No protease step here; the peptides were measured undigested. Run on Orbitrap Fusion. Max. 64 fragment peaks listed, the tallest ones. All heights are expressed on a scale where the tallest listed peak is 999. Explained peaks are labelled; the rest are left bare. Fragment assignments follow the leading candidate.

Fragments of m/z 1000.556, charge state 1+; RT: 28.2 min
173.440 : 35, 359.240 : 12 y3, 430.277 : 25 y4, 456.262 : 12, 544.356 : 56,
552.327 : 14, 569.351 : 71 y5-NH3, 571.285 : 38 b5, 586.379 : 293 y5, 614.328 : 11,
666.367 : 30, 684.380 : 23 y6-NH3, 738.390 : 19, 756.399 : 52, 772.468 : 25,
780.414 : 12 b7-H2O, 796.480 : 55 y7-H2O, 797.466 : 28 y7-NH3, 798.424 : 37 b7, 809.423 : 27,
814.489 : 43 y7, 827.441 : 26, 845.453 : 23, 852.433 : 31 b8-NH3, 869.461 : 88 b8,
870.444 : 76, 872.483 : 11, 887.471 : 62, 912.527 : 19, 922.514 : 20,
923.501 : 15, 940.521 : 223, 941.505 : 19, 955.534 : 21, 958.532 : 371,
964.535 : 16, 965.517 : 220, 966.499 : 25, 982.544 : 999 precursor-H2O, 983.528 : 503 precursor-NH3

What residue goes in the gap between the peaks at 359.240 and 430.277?
Difference 71.037, in line with alanine (A) (residue mass 71.037).

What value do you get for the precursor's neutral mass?
The m/z less the proton mass (1.00728), all multiplied by 1, is 999.549 Da.

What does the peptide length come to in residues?
It has 9 residues.

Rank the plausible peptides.
GEIDRARAI (99%)

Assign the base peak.
The peak at m/z 982.544 comes from precursor-H2O, that is, the whole peptide after loss of water.

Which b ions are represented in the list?
b5, b7 and b8.